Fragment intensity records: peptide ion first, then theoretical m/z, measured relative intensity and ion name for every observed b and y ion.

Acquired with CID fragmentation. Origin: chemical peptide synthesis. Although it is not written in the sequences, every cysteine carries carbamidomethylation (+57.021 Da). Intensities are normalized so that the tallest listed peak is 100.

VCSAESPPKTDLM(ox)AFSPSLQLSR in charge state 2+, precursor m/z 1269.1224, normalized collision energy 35
- 375.235	4 y(3)
- 418.175	1 b(4)
- 503.294	7 y(4)
- 547.218	4 b(5)
- 616.378	11 y(5)
- 634.250	4 b(6)
- 643.308	2 b(12) 2+
- 683.363	1 y(12) 2+
- 703.410	5 y(6)
- 731.303	4 b(7)
- 752.345	2 b(14) 2+
- 791.401	1 y(14) 2+
- 800.462	87 y(7)
- 825.879	1 b(15) 2+
- 828.356	2 b(8)
- 855.448	3 y(15) 2+
- 869.395	9 b(16) 2+
- 887.495	100 y(8)
- 903.975	3 y(16) 2+
- 956.451	7 b(9)
- 1034.563	35 y(9)
- 1057.498	12 b(10)
- 1082.008	3 b(20) 2+
- 1105.600	55 y(10)
- 1138.551	4 b(21) 2+
- 1139.573	5 y(21) 2+
- 1172.525	66 b(11)
- 1219.588	14 y(22) 2+
- 1252.635	33 y(11)
- 1285.609	4 b(12)
- 1365.719	45 y(12)
- 1432.645	5 b(13)
- 1480.746	20 y(13)
- 1503.682	3 b(14)
- 1581.794	24 y(14)
- 1650.750	11 b(15)
- 1709.889	2 y(15)
- 1737.782	11 b(16)
- 1806.942	10 y(16)
- 1834.835	1 b(17)
- 1903.995	18 y(17)
- 1921.867	1 b(18)
- 1991.027	2 y(18)

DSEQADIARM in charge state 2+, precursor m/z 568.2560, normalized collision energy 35
- 203.066	2 b(2)
- 303.157	1 y(5) 2+
- 306.159	20 y(2)
- 332.109	12 b(3)
- 377.197	43 y(3)
- 460.167	15 b(4)
- 467.227	15 y(8) 2+
- 490.281	20 y(4)
- 493.731	100 b(9) 2+
- 510.743	14 y(9) 2+
- 531.205	43 b(5)
- 605.308	42 y(5)
- 646.231	12 b(6)
- 676.345	41 y(6)
- 759.316	23 b(7)
- 804.403	20 y(7)
- 830.353	12 b(8)
- 933.446	3 y(8)
- 986.454	27 b(9)
- 1020.478	1 y(9)

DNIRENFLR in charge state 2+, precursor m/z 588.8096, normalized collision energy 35
- 175.119	27 y(1)
- 230.077	26 b(2)
- 250.135	1 b(4) 2+
- 275.161	1 y(4) 2+
- 288.203	15 y(2)
- 314.656	1 b(5) 2+
- 339.682	1 y(5) 2+
- 343.161	5 b(3)
- 417.733	22 y(6) 2+
- 435.271	19 y(3)
- 445.212	9 b(7) 2+
- 474.275	71 y(7) 2+
- 499.262	23 b(4)
- 501.754	5 b(8) 2+
- 549.314	93 y(4)
- 628.305	35 b(5)
- 678.357	90 y(5)
- 742.348	27 b(6)
- 834.458	2 y(6)
- 889.416	64 b(7)
- 947.542	7 y(7)
- 1002.500	100 b(8)
- 1061.585	1 y(8)

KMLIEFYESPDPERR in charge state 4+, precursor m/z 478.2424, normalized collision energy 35
- 154.092	1 y(3) 3+
- 166.114	1 y(2) 2+
- 175.119	2 y(1)
- 187.117	1 b(3) 2+
- 257.137	3 y(6) 3+
- 260.143	1 b(2)
- 279.161	17 y(4) 2+
- 286.147	2 y(7) 3+
- 308.180	11 b(5) 2+
- 329.161	3 y(8) 3+
- 331.220	7 y(2)
- 336.675	2 y(5) 2+
- 373.227	8 b(3)
- 381.715	14 b(6) 2+
- 383.516	46 y(9) 3+
- 385.201	22 y(6) 2+
- 428.717	39 y(7) 2+
- 432.539	61 y(10) 3+
- 460.263	17 y(3)
- 463.246	35 b(7) 2+
- 475.553	1 y(11) 3+
- 486.311	17 b(4)
- 493.239	100 y(8) 2+
- 513.248	5 y(12) 3+
- 527.768	17 b(8) 2+
- 557.315	11 y(4)
- 571.284	5 b(9) 2+
- 574.770	48 y(9) 2+
- 579.284	2 b(14) 3+
- 615.353	38 b(5)
- 619.810	2 b(10) 2+
- 648.304	52 y(10) 2+
- 672.342	1 y(5)
- 677.323	5 b(11) 2+
- 712.826	4 y(11) 2+
- 762.422	26 b(6)
- 769.368	1 y(12) 2+
- 769.395	1 y(6)
- 790.371	2 b(13) 2+
- 856.427	1 y(7)
- 868.422	1 b(14) 2+
- 891.430	1 y(14) 2+
- 925.485	3 b(7)
- 1054.528	1 b(8)
- 1141.560	1 b(9)

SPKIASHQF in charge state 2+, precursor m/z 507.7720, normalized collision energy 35
- 166.086	2 y(1)
- 185.092	3 b(2)
- 249.158	1 b(5) 2+
- 294.145	10 y(2)
- 295.140	4 y(5) 2+
- 313.187	6 b(3)
- 351.682	1 y(6) 2+
- 361.203	7 b(7) 2+
- 415.730	70 y(7) 2+
- 425.233	100 b(8) 2+
- 426.271	19 b(4)
- 431.204	5 y(3)
- 464.256	9 y(8) 2+
- 497.308	9 b(5)
- 518.236	6 y(4)
- 584.340	3 b(6)
- 589.273	20 y(5)
- 702.357	18 y(6)
- 721.399	30 b(7)
- 830.452	5 y(7)
- 849.458	1 b(8)

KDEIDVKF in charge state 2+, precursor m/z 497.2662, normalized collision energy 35
- 166.086	8 y(1)
- 244.129	4 b(2)
- 294.181	10 y(2)
- 301.145	1 b(5) 2+
- 311.184	1 y(5) 2+
- 350.679	1 b(6) 2+
- 373.172	2 b(3)
- 375.705	1 y(6) 2+
- 393.250	76 y(3)
- 414.727	4 b(7) 2+
- 486.256	5 b(4)
- 508.277	5 y(4)
- 601.283	100 b(5)
- 621.361	2 y(5)
- 700.351	57 b(6)
- 750.403	8 y(6)
- 828.446	22 b(7)
- 865.430	27 y(7)

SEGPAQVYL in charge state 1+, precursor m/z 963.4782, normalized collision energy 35
- 274.103	1 b(3)
- 295.165	1 y(2)
- 371.156	1 b(4)
- 442.193	3 b(5)
- 522.292	5 y(4)
- 570.252	14 b(6)
- 669.320	100 b(7)
- 690.382	14 y(6)
- 747.404	55 y(7)
- 832.384	67 b(8)
- 876.446	1 y(8)

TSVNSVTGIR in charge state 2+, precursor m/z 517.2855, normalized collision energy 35
- 175.119	16 y(1)
- 189.087	20 b(2)
- 273.174	1 y(5) 2+
- 288.155	15 b(3)
- 288.203	15 y(2)
- 345.224	39 y(3)
- 373.711	2 y(7) 2+
- 402.198	20 b(4)
- 446.272	84 y(4)
- 466.762	8 y(9) 2+
- 489.230	12 b(5)
- 545.341	39 y(5)
- 588.299	13 b(6)
- 632.373	50 y(6)
- 689.346	7 b(7)
- 746.368	100 b(8)
- 746.416	100 y(7)
- 845.484	51 y(8)
- 859.452	13 b(9)
- 932.516	2 y(9)

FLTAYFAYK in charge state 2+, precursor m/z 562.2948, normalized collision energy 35
- 261.160	23 b(2)
- 310.176	2 y(2)
- 346.176	1 y(5) 2+
- 362.207	14 b(3)
- 381.213	2 y(3)
- 432.219	4 y(7) 2+
- 433.245	5 b(4)
- 488.761	2 y(8) 2+
- 528.282	7 y(4)
- 596.308	2 b(5)
- 691.345	20 y(5)
- 743.376	2 b(6)
- 762.382	34 y(6)
- 814.413	2 b(7)
- 863.430	100 y(7)
- 976.514	3 y(8)
- 977.477	4 b(8)

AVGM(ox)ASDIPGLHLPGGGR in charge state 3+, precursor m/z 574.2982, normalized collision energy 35
- 171.113	2 b(2)
- 175.119	1 y(1)
- 222.122	1 y(5) 2+
- 228.134	3 b(3)
- 289.162	1 y(3)
- 346.183	1 y(4)
- 347.193	6 y(7) 2+
- 375.170	8 b(4)
- 403.735	1 y(8) 2+
- 432.246	1 y(9) 2+
- 443.236	14 y(5)
- 446.207	7 b(5)
- 480.772	21 y(10) 2+
- 533.239	3 b(6)
- 537.314	32 y(11) 2+
- 556.320	14 y(6)
- 583.287	2 b(12) 2+
- 594.828	13 y(12) 2+
- 638.344	44 y(13) 2+
- 639.829	7 b(13) 2+
- 648.266	6 b(7)
- 673.862	71 y(14) 2+
- 688.356	1 b(14) 2+
- 693.379	2 y(7)
- 716.866	1 b(15) 2+
- 745.377	1 b(16) 2+
- 747.380	9 y(15) 2+
- 761.350	6 b(8)
- 773.888	1 b(17) 2+
- 775.891	100 y(16) 2+
- 806.463	1 y(8)
- 825.425	1 y(17) 2+
- 858.403	1 b(9)
- 863.485	1 y(9)
- 915.424	1 b(10)
- 960.537	4 y(10)
- 1028.508	1 b(11)
- 1073.621	1 y(11)
- 1278.651	1 b(13)

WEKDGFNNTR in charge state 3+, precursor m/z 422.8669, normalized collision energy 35
- 175.119	5 y(1)
- 195.608	2 y(3) 2+
- 252.630	12 y(4) 2+
- 276.167	13 y(2)
- 280.129	1 b(4) 2+
- 308.640	1 b(5) 2+
- 316.129	9 b(2)
- 326.164	5 y(5) 2+
- 382.174	11 b(6) 2+
- 390.210	33 y(3)
- 439.196	2 b(7) 2+
- 444.224	1 b(3)
- 476.236	79 y(8) 2+
- 504.252	38 y(4)
- 540.757	100 y(9) 2+
- 546.741	7 b(9) 2+
- 559.251	8 b(4)
- 616.273	2 b(5)
- 651.321	1 y(5)
- 708.342	2 y(6)
- 763.341	3 b(6)
- 823.369	6 y(7)
- 877.384	1 b(7)